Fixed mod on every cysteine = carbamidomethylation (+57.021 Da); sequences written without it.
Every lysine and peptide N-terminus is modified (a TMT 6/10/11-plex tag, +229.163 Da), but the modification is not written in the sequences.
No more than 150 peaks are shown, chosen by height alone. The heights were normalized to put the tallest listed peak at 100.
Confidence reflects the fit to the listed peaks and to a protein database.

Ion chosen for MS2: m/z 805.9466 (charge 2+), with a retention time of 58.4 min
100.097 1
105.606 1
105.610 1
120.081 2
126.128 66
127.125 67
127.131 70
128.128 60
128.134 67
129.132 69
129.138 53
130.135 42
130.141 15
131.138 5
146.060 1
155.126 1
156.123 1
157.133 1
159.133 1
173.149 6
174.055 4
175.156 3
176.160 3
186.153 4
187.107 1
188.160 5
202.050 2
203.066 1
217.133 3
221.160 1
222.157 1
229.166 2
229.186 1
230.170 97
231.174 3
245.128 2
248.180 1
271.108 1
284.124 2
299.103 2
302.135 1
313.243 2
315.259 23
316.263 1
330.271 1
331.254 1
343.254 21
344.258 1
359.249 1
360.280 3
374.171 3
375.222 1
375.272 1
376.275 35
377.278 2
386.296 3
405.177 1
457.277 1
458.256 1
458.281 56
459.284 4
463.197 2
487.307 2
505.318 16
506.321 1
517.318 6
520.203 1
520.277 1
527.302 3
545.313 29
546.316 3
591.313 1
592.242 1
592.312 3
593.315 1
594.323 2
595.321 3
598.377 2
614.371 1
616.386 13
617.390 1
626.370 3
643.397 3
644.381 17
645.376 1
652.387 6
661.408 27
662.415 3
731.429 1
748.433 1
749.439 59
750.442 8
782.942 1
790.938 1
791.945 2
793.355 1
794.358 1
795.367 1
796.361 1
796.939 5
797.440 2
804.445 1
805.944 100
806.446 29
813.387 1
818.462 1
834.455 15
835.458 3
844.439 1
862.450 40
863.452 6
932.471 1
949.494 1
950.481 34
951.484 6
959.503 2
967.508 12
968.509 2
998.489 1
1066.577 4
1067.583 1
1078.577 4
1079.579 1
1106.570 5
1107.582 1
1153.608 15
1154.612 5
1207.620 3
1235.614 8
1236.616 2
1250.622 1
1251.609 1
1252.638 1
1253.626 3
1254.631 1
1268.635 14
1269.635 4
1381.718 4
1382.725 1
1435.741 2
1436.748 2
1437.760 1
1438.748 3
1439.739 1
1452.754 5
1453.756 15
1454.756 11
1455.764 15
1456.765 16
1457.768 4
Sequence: IDSVW[Dioxidation]PFEK (0.90)
Modified residues: dioxidation on W5
Formula: C70[13C]8H117N13[15N]2O21
Mass error: +1.8 ppm
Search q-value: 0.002
Species: Rattus norvegicus
Observed mass: 1609.879 Da
Annotation:
376.275 → y1+
505.318 → y2+
652.387 → y3+
749.439 → y4+
375.222 → y4++
967.508 → y5+
1066.577 → y6+
1153.608 → y7+
1268.635 → y8+
343.254 → b1+
458.281 → b2+
545.313 → b3+
644.381 → b4+
862.450 → b5+
959.503 → b6+
1106.570 → b7+
1235.614 → b8+
359.249 → y1-NH3+
487.307 → y2-H2O+
731.429 → y4-H2O+
949.494 → y5-H2O+
950.481 → y5-NH3+
1250.622 → y8-H2O+
1251.609 → y8-NH3+
527.302 → b3-H2O+
626.370 → b4-H2O+
844.439 → b5-H2O+
315.259 → a1+
517.318 → a3+
616.386 → a4+
834.455 → a5+
1078.577 → a7+
1207.620 → a8+
796.939 → prec-H2O++
805.944 → prec++
187.107 → internal SV
203.066 → internal DS
217.133 → internal PF-CO
245.128 → internal PF
284.124 → internal DSV-H2O
302.135 → internal DSV
374.171 → internal PFE
405.177 → internal SVW[Dioxidation]
463.197 → internal W[Dioxidation]PF
520.203 → internal DSVW[Dioxidation]
592.242 → internal W[Dioxidation]PFE
120.081 → F immonium
230.170 → tag ion
126.128 → reporter
127.125 → reporter
127.131 → reporter
128.128 → reporter
128.134 → reporter
129.132 → reporter
129.138 → reporter
130.135 → reporter
130.141 → reporter
131.138 → reporter
231.174 → tag ion M+1
316.263 → a1+ M+1
344.258 → b1+ M+1
377.278 → y1+ M+1
459.284 → b2+ M+1
506.321 → y2+ M+1
546.316 → b3+ M+1
617.390 → a4+ M+1
750.442 → y4+ M+1
797.440 → prec-H2O++ M+1
806.446 → prec++ M+1
835.458 → a5+ M+1
863.452 → b5+ M+1
951.484 → y5-NH3+ M+1
968.509 → y5+ M+1
1067.583 → y6+ M+1
1079.579 → a7+ M+1
1107.582 → b7+ M+1
1154.612 → y7+ M+1
1236.616 → b8+ M+1
1269.635 → y8+ M+1

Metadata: The sample was prepared from Rattus norvegicus. Heated tissue or blood lysates processed with modified SP3, trypsin digestion, TMT10 labelling; shotgun LC-MS/MS on Q Exactive and Orbitrap Fusion Lumos. enzyme=trypsin. Frag. method: HCD.